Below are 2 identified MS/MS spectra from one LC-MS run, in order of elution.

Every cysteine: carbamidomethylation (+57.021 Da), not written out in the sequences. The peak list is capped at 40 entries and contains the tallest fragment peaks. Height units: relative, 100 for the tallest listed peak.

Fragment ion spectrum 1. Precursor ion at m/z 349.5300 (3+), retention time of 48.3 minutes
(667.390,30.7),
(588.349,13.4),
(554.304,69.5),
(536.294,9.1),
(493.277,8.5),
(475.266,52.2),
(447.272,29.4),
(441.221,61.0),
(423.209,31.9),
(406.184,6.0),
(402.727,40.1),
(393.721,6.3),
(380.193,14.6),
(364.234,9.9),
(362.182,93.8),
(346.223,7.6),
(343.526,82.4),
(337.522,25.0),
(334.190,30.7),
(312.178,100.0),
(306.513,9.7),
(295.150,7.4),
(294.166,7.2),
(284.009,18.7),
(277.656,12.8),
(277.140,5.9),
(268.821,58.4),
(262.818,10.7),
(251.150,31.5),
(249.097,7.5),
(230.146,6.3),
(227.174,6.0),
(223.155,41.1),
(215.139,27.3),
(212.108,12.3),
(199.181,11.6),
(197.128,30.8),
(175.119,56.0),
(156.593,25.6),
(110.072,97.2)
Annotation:
y1 +R: 175.119
y2 +H: 312.178
y2^2+: 156.593
y3 +E: 441.221
y4 +L: 554.304
y4^2+: 277.656
y5 +I: 667.390
y6^2+ +H: 402.727
y6^3+: 268.821
y7^3+ +L: 306.513
b3 +ELH: 380.193
b4 +I: 493.277
y2-18: 294.166
y2-17: 295.150
y3-18: 423.209
y3-18^2+: 212.108
y4-18: 536.294
y6-18^2+: 393.721
b3-18: 362.182
b4-18: 475.266
b5-18: 588.349
a2: 215.139
precursor-18^3+: 343.526
int(IL-28): 199.181
int(LH-28): 223.155
int(IL): 227.174
int(LH): 251.150
int(LHI): 364.234
imm H: 110.072
Proposed peptides:
1) ELHILEHR (99%)
Observed mass: 1045.568 Da

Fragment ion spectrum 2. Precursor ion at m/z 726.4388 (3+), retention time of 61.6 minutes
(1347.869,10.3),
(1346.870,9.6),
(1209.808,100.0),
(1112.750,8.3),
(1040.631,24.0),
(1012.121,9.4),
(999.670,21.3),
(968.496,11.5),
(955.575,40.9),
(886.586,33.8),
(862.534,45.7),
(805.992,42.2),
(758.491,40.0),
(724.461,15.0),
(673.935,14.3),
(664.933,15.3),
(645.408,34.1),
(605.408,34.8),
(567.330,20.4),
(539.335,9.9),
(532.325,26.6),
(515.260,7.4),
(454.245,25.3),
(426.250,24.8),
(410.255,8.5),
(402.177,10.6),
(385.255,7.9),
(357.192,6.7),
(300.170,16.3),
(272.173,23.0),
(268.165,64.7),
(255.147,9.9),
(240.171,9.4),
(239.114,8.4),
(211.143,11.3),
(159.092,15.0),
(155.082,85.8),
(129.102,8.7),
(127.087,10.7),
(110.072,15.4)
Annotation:
y2 +PR: 272.173
y3 +L: 385.255
y4 +F: 532.325
y5 +L: 645.408
y6 +L: 758.491
y7 +K: 886.586
y8 +I: 999.670
y9 +L: 1112.750
y10 +P: 1209.808
y10^2+: 605.408
y11 +H: 1346.870
y11^2+: 673.935
y12^2+ +T: 724.461
y13^2+ +Y: 805.992
y14^2+ +L: 862.534
y15^2+ +W: 955.575
y16^2+ +L: 1012.121
y17^2+ +G: 1040.631
b2 +PG: 155.082
b3 +L: 268.165
b4 +W: 454.245
b5 +L: 567.330
b8 +YTH: 968.496
y2-17: 255.147
a2: 127.087
a3: 240.171
a4: 426.250
a5: 539.335
int(PL): 211.143
int(TH): 239.114
int(LW): 300.170
int(GLW): 357.192
int(YTH): 402.177
int(LYTH): 515.260
imm H: 110.072
imm W: 159.092
y11 isotope: 1347.869
Proposed peptides:
1) PGLWLYTHPLIKLLFLPR (99%)
Observed mass: 2176.295 Da

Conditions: The sample comes from Homo sapiens. Peptides were generated by digestion with trypsin. Fragmentation mode: HCD.